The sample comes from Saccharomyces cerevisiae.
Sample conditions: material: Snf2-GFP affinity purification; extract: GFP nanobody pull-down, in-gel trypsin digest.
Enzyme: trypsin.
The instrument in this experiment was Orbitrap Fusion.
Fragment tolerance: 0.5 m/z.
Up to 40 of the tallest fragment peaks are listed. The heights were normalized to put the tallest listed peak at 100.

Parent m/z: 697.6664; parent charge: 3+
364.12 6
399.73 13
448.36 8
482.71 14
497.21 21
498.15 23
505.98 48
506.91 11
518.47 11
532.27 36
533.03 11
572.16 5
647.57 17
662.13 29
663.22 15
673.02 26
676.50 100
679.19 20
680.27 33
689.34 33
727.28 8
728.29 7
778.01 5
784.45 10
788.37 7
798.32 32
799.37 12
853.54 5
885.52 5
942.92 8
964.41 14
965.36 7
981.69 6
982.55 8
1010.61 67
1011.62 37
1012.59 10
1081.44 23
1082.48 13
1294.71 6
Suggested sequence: [+27.9949]-NEHGM[+15.9949]NAPSVPEFIYLTK (very low)
Peaks accounted for:
364.12 6 b6^2
399.73 13 b7^2
448.36 8 none
482.71 14 b9-H2O^2
497.21 21 none
498.15 23 none
505.98 48 y8^2
506.91 11 none
518.47 11 none
532.27 36 b10-H2O^2
533.03 11 none
572.16 5 none
647.57 17 y11^2
662.13 29 none
663.22 15 none
673.02 26 none
676.50 100 none
679.19 20 none
680.27 33 none
689.34 33 none
727.28 8 b6
728.29 7 none
778.01 5 none
784.45 10 y6 or b14^2
788.37 7 none
798.32 32 b7
799.37 12 b7 M+1
853.54 5 none
885.52 5 none
942.92 8 none
964.41 14 none
965.36 7 none
981.69 6 none
982.55 8 b9
1010.61 67 y8
1011.62 37 y8 M+1
1012.59 10 none
1081.44 23 b10
1082.48 13 b10 M+1
1294.71 6 none